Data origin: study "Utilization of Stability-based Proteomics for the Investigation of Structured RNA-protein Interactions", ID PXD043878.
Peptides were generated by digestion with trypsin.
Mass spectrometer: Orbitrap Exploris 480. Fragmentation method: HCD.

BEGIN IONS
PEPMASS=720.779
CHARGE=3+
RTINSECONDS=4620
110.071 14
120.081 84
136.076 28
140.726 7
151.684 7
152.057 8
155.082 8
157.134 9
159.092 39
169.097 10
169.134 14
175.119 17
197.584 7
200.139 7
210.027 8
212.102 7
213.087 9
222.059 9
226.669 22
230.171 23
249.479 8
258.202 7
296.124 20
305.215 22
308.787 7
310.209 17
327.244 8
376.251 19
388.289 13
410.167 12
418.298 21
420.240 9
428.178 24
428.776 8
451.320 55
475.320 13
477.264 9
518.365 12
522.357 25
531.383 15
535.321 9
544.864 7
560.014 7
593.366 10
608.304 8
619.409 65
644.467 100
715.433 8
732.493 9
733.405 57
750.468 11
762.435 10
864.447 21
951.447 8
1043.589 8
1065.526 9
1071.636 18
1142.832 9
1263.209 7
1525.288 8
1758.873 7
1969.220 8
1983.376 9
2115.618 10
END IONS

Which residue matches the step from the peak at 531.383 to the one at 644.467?
Spacing 113.084 -> leucine or isoleucine (L/I), residue mass 113.084.

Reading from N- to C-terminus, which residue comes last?
Lysine [K].

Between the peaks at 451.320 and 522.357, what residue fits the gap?
The step is 71.037; alanine (A) has residue mass 71.037 and matches it.

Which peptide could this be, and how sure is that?
  (+304.21)-ILLPDTNLMLLPAK(+304.21), 0.99

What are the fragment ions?
451.320,y1
522.357,y2
619.409,y3
310.209,y3++
732.493,y4
418.298,b1
531.383,b2
644.467,b3
1071.636,b7
428.178,internal-PDTN
305.215,intact tag

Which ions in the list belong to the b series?
b1, b2, b3 and b7.